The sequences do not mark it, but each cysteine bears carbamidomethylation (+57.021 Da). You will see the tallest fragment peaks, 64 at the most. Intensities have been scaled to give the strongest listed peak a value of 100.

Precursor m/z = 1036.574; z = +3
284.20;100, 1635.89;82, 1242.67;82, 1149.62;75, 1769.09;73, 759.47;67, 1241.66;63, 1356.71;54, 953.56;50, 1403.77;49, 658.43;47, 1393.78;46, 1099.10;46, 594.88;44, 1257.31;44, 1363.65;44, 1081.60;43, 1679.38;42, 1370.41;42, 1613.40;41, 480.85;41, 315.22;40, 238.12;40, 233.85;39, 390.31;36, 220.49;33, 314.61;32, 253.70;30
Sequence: IAVLGATGQTGQYLVNQALQQGHTVTAIVR
Reliability: 0.90
Chemical formula: C136H227N41O42
Monoisotopic mass: 3106.6887 Da
Intensity explained: 48%
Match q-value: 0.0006
Organism: Sparus aurata
Residues the ladder does not order: I1-V3, L4-T7, G8-V15, N16-Q17, A18-Q20, G22-H23, V25-R30
Annotation: {"b(3)": 284.20, "y(15)": 1635.89, "b(13)-H2O": 1242.67, "y(7)": 759.47, "y(23)^2+": 1241.66, "b(14)-NH3": 1356.71, "y(9)": 953.56, "y(27)-H2O^2+": 1403.77, "y(6)": 658.43, "y(13)": 1393.78, "y(10)": 1081.60}

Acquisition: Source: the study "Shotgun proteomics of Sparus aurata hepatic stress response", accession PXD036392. Origin (species): Sparus aurata. Sample conditions: material: liver; trial: overcrowding; time: 54 days. enzyme=trypsin. Mass spectrometer used: Q Exactive.